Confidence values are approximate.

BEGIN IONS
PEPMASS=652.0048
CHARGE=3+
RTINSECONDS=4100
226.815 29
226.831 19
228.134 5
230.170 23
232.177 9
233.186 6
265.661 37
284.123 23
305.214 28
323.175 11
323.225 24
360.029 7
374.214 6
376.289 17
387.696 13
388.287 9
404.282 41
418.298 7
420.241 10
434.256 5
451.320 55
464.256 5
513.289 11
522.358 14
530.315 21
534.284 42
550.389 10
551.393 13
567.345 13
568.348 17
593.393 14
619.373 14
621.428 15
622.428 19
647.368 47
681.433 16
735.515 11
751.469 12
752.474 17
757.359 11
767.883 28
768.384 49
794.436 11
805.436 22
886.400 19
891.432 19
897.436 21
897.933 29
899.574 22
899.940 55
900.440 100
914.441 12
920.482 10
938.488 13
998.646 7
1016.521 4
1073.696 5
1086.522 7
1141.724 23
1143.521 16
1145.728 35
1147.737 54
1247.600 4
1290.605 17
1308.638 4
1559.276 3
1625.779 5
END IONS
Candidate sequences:
* (+304.21)-DNIFGSIEEDAQRR | 99%
Chemical formula: C76[13C]7H133N23[15N]2O29
Calculated mass: 1952.9877 Da
Explained intensity: 31%
Cleavages seen: 8 of 13
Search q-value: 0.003
Precursor neutral mass: 1952.993 Da
Stretches of unproven order: G5-S6, I7-E8, A11-R14
Fragment annotation: y4 = 530.32 | y4++ = 265.66 | y5++ = 323.18 | y6++ = 387.70 | y13++ = 767.88 | b1 = 420.24 | b2 = 534.28 | b3 = 647.37 | b4 = 794.44 | b6 = 938.49 | y4-NH3 = 513.29 | y6-NH3 = 757.36 | y7-NH3 = 886.40 | y9-NH3 = 1086.52 | y11-NH3 = 1290.61 | b6-H2O = 920.48 | a3 = 619.37 | cleaved tag = 305.21 | y13++ M+1 = 768.38

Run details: The peptides result from digestion with trypsin. Analysis was carried out on Orbitrap Fusion Lumos.